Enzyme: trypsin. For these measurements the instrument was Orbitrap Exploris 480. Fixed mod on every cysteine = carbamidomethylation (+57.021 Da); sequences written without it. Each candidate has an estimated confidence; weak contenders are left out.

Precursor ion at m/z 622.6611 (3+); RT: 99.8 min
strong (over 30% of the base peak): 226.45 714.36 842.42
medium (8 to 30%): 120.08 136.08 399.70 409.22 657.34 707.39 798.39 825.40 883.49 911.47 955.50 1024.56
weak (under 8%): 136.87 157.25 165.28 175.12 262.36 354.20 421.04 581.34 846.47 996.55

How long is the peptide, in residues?
The peptide has 16 residues.

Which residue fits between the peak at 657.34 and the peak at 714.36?
Delta = 57.02; match: glycine (G) (residue mass 57.02).

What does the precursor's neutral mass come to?
1864.961 Da, i.e. (m/z − 1.00728) × 3.

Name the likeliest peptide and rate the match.
VRLPDGCLLQGTFYAR, probability 99%

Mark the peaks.
y6 at 714.36; y7 at 842.42; b8 at 911.47; b7 at 798.39; b2-17^2 at 120.08; y8 at 955.50; imm. Y at 136.08; b7^2 at 399.70; y7-17 at 825.40; y3 at 409.22; b9 at 1024.56; y5 at 657.34; y1 at 175.12; b5 at 581.34